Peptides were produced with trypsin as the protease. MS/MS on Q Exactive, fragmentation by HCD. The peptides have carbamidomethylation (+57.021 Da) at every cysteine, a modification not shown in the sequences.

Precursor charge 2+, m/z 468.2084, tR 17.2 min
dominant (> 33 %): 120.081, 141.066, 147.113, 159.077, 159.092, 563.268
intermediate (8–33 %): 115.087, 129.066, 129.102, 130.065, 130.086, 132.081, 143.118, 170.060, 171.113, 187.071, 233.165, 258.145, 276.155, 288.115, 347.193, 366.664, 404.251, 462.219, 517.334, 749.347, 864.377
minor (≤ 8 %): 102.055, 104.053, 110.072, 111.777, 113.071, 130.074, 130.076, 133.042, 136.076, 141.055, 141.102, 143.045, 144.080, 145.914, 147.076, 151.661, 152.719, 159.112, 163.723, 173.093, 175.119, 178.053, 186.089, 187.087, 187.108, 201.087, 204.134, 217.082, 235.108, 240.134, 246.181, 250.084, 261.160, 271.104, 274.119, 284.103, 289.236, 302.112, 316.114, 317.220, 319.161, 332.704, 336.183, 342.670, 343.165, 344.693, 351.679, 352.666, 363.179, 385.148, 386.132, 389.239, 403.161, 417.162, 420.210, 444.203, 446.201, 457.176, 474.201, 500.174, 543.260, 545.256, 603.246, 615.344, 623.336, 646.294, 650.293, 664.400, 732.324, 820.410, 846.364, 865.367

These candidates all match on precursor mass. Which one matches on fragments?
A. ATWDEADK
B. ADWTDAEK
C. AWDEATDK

Result: B, ADWTDAEK. How many b and y ions match? 6 for A, 9 for B and 3 for C.

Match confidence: almost certain, 99%
Fragment assignments: 102.055 = imm E; 129.102 = y1-H2O; 130.086 = y1-NH3; 147.113 = y1; 159.077 = a2; 159.092 = imm W; 173.093 = int. AE-CO; 187.071 = b2; 201.087 = int. AE; 217.082 = int. TD; 258.145 = y2-H2O; 274.119 = int. DW-CO; 276.155 = y2; 302.112 = int. DW; 316.114 = int. DAE; 347.193 = y3; 366.664 = y6-NH3²⁺; 385.148 = int. DWT-H2O; 403.161 = int. DWT; 417.162 = int. TDAE; 446.201 = a4; 462.219 = y4; 474.201 = b4; 545.256 = y5-H2O; 563.268 = y5; 732.324 = y6-NH3; 749.347 = y6; 846.364 = y7-H2O; 864.377 = y7